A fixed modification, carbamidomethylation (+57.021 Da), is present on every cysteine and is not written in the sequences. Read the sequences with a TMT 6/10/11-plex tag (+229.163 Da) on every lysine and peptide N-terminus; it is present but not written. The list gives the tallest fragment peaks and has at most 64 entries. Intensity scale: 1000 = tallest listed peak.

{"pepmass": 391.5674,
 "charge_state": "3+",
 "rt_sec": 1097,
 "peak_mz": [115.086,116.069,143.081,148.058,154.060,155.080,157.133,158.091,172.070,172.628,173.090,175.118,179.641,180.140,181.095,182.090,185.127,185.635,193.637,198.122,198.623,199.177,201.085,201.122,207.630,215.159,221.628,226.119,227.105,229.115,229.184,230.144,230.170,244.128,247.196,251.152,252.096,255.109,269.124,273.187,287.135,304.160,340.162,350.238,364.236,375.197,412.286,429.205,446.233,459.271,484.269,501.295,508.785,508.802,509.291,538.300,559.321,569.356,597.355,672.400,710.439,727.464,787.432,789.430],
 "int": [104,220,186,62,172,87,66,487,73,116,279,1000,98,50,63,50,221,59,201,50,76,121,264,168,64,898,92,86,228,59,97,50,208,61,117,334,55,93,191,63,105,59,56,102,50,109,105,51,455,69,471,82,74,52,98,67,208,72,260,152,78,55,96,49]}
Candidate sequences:
1. RDLLAAER (0.99)
Modifications: only the fixed ones; Elemental formula: C47[13C]4H90N15[15N]O15; Error: -6.2 ppm; Matched intensity: 58%; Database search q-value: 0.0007; Protein match: Putative Co-chaperone protein hscB like protein (HaLaN_13109, A0A699ZBL7); Position in protein: 302-309; Neutral mass: 1171.680 Da
Interpreted peaks: y1 = 175.12 | y1-NH3 = 158.09 | b2-NH3 = 484.27 | y4 = 446.23 | b2^2+ = 251.15 | AE-CO internal = 173.09 | AE internal = 201.09 | b3-NH3 = 597.36 | LA internal = 185.13 | y5 = 559.32 | cleaved tag = 230.17 | b1^2+ = 193.64 | AA internal = 143.08 | DL-CO internal = 201.12 | y6 = 672.40 | y3 = 375.20 | y2-NH3 = 287.14 | AA-CO internal = 115.09 | y7 = 787.43 | b2 = 501.30 | b4-NH3 = 710.44 | LA-CO internal = 157.13 | y2 = 304.16 | DL internal = 229.12 | b4 = 727.46 | y4-NH3 = 429.21 | b4^2+ = 364.24

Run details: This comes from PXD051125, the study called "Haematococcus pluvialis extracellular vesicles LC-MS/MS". Sample conditions: organism: Haematococcus pluvialis; material: extracellular vesicles from culture medium; treatment: high light (350 µmol/m2/s) and sodium acetate (45 mM) stress; extract: exosome protein extraction kit, tryptic peptides; method: TMT labelling, HPLC fractionation, LC-MS/MS. Proteolysis: trypsin.